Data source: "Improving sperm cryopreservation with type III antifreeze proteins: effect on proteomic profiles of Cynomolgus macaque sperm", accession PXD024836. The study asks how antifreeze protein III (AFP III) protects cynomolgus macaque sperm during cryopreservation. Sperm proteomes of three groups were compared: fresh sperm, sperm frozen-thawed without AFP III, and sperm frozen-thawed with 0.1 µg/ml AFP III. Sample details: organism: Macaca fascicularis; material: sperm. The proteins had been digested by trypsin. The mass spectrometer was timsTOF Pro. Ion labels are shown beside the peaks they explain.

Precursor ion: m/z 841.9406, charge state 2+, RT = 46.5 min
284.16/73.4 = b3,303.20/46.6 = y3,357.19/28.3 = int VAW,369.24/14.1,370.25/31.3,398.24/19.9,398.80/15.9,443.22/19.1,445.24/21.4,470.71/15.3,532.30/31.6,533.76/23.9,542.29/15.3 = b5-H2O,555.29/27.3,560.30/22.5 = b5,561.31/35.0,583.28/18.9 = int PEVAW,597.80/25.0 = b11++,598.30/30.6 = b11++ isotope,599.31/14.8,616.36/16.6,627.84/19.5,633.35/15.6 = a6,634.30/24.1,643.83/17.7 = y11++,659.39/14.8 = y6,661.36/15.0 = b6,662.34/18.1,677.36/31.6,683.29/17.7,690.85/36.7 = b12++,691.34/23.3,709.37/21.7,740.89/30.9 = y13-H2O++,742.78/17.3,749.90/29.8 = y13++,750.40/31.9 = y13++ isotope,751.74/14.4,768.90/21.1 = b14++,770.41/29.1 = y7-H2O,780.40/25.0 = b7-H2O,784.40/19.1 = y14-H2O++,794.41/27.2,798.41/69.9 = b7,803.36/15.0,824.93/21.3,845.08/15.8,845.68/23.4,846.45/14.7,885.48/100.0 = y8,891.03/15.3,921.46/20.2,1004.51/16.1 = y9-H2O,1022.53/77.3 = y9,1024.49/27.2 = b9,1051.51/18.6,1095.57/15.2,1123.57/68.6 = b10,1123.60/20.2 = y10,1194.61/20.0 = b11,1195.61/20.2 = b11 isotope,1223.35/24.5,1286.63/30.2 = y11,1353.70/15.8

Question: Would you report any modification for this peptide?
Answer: No reportable modification.

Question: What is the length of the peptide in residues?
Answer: 15 amino acid residues.

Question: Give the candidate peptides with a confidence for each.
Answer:
- PSVIYTHPEVAWVGK - 99%

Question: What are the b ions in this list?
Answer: b3, b5, b6, b7, b9, b10, b11, b12 and b14.

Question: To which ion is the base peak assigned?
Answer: The peak at m/z 885.48 comes from y8, that is, the last 8 residues (PEVAWVGK), charge 1+.

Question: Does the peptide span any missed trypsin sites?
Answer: No missed cleavages.

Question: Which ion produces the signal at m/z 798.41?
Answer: m/z 798.41 is labelled b7, which refers to the first 7 residues (PSVIYTH), charge 1+.